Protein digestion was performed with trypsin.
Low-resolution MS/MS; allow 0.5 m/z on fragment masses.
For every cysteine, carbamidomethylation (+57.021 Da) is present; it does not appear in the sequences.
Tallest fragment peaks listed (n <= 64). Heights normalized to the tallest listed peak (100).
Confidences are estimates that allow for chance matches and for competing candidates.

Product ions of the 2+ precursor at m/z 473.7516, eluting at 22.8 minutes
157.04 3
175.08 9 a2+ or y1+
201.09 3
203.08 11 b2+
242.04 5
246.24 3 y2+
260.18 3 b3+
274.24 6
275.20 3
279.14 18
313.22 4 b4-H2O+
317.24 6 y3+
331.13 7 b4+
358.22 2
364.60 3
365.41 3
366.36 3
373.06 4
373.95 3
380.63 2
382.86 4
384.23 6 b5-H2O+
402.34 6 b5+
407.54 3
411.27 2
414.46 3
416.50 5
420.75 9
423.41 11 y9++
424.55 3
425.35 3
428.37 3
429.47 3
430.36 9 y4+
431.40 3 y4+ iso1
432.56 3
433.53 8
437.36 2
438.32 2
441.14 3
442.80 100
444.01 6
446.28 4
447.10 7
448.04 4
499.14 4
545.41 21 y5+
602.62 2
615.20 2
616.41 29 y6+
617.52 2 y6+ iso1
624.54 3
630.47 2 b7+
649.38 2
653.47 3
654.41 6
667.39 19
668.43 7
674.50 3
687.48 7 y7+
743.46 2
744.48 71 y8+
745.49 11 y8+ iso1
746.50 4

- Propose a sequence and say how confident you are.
  TTGAADLAAR (prob. 99%)